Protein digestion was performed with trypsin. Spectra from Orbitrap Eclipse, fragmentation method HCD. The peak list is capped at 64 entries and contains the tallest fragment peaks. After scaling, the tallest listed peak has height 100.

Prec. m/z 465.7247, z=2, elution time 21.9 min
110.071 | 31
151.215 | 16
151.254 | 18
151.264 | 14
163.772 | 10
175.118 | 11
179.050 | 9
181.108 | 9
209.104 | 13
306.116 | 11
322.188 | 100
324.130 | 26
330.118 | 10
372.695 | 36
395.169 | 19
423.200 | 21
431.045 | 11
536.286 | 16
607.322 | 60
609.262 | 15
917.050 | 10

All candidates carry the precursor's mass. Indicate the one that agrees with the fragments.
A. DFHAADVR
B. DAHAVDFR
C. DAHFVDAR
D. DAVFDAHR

DAHAVDFR, option B.

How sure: 99%
Matched peaks: 322.188 = y2; 607.322 = y5; 372.695 = y6 2+; 110.071 = Imm-H; 324.130 = b3; 423.200 = internal HAVD; 395.169 = b4; 536.286 = y4; 609.262 = b6; 209.104 = internal AH; 175.118 = y1; 306.116 = b3-H2O; 181.108 = internal AH-CO